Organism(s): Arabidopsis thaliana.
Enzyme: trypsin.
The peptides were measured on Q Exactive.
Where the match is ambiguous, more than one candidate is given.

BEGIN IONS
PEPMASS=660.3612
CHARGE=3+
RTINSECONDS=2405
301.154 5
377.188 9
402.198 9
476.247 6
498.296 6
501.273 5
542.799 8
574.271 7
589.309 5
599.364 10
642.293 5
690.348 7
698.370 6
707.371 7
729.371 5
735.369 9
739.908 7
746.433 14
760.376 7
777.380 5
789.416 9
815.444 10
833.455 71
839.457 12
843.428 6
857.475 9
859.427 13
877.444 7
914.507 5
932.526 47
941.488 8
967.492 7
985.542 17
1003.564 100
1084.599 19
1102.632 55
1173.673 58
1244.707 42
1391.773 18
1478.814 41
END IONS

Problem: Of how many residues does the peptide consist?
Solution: Length: 19 residues.

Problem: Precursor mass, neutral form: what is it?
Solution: Take the m/z, subtract 1.00728, multiply what remains by 3, and you get 1978.062 Da.

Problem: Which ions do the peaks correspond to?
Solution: 599.364 (y5) | 746.433 (y6) | 833.455 (y7) | 932.526 (y8) | 1003.564 (y9) | 1102.632 (y10) | 1173.673 (y11) | 1244.707 (y12) | 1391.773 (y13) | 1478.814 (y14) | 739.908 (y14++) | 402.198 (b4) | 501.273 (b5) | 735.369 (b7) | 877.444 (b9) | 815.444 (y7-H2O) | 914.507 (y8-H2O) | 985.542 (y9-H2O) | 859.427 (b9-H2O) | 301.154 (internal SNV)

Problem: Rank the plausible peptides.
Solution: VTSNVSFAAVAVSFTHTIK
P(correct): 99%

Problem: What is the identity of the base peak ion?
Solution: m/z 1003.564 is y9: the last 9 residues (AVSFTHTIK), charge 1+.

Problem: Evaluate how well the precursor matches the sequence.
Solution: The calculated value is m/z 660.3581, and the resulting error is +4.7 ppm.